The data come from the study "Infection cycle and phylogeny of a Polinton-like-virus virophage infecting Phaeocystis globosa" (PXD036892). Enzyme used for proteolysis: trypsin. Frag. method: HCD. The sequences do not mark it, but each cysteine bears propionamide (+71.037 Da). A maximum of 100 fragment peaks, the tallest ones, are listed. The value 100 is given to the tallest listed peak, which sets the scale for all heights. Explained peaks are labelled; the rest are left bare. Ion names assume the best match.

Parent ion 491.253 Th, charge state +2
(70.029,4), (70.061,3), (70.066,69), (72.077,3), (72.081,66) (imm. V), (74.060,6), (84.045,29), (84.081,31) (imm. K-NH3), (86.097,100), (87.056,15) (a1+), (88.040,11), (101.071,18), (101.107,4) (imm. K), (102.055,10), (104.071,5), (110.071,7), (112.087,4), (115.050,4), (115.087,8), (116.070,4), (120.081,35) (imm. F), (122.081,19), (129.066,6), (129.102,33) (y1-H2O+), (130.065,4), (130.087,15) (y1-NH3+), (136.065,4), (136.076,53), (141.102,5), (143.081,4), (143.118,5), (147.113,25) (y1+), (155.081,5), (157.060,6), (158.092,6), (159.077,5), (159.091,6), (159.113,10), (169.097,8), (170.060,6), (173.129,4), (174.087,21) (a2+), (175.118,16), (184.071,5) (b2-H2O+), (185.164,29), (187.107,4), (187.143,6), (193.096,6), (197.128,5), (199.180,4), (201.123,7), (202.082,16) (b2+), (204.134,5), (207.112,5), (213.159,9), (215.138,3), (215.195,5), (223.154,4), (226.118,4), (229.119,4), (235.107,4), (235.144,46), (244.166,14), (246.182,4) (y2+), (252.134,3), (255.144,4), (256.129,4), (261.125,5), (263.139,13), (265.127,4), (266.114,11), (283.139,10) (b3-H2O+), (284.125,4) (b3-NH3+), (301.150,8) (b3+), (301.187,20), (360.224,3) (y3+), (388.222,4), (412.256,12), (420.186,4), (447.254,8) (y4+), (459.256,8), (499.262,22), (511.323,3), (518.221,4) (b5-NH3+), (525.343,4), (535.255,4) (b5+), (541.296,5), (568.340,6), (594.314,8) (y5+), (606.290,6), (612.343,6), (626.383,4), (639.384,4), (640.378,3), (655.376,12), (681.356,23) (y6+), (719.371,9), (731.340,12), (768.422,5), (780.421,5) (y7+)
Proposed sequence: NSVSFSNVK - 0.99
Formula: C42H68N12O15 | Theoretical neutral mass: 980.4927 Da | Explained intensity: 30% | Cleavages seen: 7 of 8 | From protein: DUF4399 domain-containing protein (PANT1444_LOCUS18230, A0A7S0HYU8) | Location: 70-78 | Precursor neutral mass: 980.491 Da | Stretches of unproven order: N1-S2